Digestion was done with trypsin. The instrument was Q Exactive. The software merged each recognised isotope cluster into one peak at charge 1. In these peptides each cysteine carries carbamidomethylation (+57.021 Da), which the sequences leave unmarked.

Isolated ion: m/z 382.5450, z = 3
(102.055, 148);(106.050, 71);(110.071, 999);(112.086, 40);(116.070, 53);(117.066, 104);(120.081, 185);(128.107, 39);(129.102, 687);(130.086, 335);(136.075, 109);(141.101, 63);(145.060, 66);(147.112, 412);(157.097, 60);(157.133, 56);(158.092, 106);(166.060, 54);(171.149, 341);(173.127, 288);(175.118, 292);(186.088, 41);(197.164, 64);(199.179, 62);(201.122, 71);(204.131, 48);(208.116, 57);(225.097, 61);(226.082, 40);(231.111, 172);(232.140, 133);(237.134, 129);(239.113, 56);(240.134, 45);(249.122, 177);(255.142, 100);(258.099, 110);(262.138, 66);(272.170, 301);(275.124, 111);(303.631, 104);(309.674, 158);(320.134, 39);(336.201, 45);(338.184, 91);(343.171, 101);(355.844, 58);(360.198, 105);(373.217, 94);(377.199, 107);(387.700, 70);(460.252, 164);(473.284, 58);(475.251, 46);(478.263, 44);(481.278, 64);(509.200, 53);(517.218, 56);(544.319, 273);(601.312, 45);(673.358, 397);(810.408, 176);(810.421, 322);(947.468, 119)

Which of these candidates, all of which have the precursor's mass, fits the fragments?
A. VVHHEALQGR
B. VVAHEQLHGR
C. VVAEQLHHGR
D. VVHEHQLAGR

The peptide is VVHHEALQGR (A). b and y ions matched in the spectrum: 10 for A, 3 for B, 3 for C and 6 for D.

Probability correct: 99%
Fragment matches:
- y1, 175.118
- y2, 232.140
- y3, 360.198
- y4, 473.284
- y5, 544.319
- y6, 673.358
- y7, 810.421
- y8, 947.468
- b3, 336.201
- b4^2, 237.134
- y1-NH3, 158.092
- y3-NH3, 343.171
- a2, 171.149
- immonium E, 102.055
- immonium H, 110.071
- immonium R-NH3, 112.086